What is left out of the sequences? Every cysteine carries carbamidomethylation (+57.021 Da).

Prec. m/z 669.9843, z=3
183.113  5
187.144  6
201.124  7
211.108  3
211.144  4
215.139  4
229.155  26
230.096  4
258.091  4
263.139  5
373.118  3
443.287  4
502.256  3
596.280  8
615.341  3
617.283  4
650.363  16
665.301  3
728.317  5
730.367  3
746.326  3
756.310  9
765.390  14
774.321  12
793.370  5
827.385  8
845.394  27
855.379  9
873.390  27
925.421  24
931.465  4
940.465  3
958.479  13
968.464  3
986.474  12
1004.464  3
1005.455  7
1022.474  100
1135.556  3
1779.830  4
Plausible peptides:
- EVDNRCVIPCDTNIRF - 90%
Modified residues: only the fixed ones
Molecular formula: C83H134N26O28S2
Monoisotopic mass: 2006.9302 Da
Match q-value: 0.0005
From protein: Cytochrome c oxidase subunit 2 (ctc-2, P24894)
Protein's organism: Caenorhabditis elegans
Measured neutral mass: 2006.931 Da
Interpreted peaks:
y8	1022.47
b7	873.39
a7	845.39
y7	925.42
y5	650.36
y6	765.39
a8	958.48
b8	986.47
b6	774.32
b6-H2O	756.31
b7-H2O	855.38
b5-H2O	596.28
y8-NH3	1005.46
a2	201.12
int PC	258.09
int IP	211.14
y14	1779.83
int PC-CO	230.10
y8-H2O	1004.46
b2-H2O	211.11
y9	1135.56
b8-H2O	968.46
a6	746.33
int PCD	373.12

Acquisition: Source organism: Caenorhabditis elegans. Experimental condition: strain: syp-4::ha(ie29); gfp::cosa-1(meIs8); genotype: HA-tagged SYP-4, GFP-tagged COSA-1; material: meiotic nuclei from germline; time: young adult (48 hours after L1); medium: peptone-enriched nematode growth medium with E. coli OP50; treatment: bait: anti-HA antibody (SYP-4::HA); extract: anti-HA immunoprecipitation, in-gel digestion. The digest was prepared with chymotrypsin.